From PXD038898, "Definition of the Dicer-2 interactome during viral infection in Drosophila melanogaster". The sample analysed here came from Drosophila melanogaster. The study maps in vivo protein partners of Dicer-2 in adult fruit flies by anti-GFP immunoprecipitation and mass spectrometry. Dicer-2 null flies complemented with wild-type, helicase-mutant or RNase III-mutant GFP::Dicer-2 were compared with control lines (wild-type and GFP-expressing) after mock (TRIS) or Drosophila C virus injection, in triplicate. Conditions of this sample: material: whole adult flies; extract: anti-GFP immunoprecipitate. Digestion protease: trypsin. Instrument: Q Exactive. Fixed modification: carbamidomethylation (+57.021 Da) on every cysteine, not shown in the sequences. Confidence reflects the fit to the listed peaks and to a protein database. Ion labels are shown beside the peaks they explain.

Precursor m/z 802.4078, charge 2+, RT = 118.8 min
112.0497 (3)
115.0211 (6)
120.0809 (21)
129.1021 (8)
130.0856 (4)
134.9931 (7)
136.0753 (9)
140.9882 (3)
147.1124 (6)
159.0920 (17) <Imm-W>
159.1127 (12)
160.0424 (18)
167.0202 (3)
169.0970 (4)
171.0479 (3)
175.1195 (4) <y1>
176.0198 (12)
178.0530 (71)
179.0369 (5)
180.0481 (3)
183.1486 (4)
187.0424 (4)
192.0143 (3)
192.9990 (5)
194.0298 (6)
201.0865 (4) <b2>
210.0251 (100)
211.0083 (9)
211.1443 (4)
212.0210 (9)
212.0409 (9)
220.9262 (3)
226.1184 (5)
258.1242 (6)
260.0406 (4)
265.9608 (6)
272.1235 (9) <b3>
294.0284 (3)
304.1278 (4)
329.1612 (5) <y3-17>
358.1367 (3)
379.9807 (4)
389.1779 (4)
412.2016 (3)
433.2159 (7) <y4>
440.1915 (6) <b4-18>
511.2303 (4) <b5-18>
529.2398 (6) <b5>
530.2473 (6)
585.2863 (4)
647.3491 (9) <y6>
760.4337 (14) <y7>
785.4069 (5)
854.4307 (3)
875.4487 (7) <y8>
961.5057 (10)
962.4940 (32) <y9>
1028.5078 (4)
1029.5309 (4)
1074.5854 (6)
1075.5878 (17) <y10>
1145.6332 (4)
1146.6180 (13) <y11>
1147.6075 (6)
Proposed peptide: EAAWAISN[+0.9840]LTISGNR, secure, 99%
Theoretical neutral mass: 1602.8002 Da; Mass error: +0.5 ppm; Intensity explained: 26%; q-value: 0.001; Protein match: Karyopherin alpha 3 (Kap-alpha3, O76522); Position in protein: 382-396; Observed mass: 1602.801 Da